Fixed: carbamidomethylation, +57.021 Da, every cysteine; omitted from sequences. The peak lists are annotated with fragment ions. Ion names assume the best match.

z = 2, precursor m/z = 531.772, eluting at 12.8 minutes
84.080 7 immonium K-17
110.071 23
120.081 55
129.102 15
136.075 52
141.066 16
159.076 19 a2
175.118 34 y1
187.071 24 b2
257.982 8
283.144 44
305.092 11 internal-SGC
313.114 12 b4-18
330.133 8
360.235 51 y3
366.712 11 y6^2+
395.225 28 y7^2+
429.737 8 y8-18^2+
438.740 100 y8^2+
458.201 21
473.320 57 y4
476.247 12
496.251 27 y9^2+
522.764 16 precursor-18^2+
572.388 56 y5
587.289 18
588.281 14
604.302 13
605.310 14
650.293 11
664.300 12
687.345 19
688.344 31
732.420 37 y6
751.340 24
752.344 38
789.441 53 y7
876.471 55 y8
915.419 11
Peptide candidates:
  ADSGCVIGKR [secure, 99%]
Formula: C42H75N15O15S; Calculated mass: 1061.5288 Da; Matched intensity: 57%; Cleavages seen: 8 of 9; Protein match: Serine/threonine-protein kinase ROP18 (ROP18, Q2PAY2); Position in protein: 194-203; Species: Toxoplasma gondii; Precursor neutral mass: 1061.529 Da

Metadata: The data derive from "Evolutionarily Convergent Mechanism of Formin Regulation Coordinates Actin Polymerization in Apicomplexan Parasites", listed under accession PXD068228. Derived from Toxoplasma gondii ME49. The sample: strain: ME49; extract: in-gel tryptic digest. Protease for the digest: trypsin. Acquisition instrument: Orbitrap Eclipse.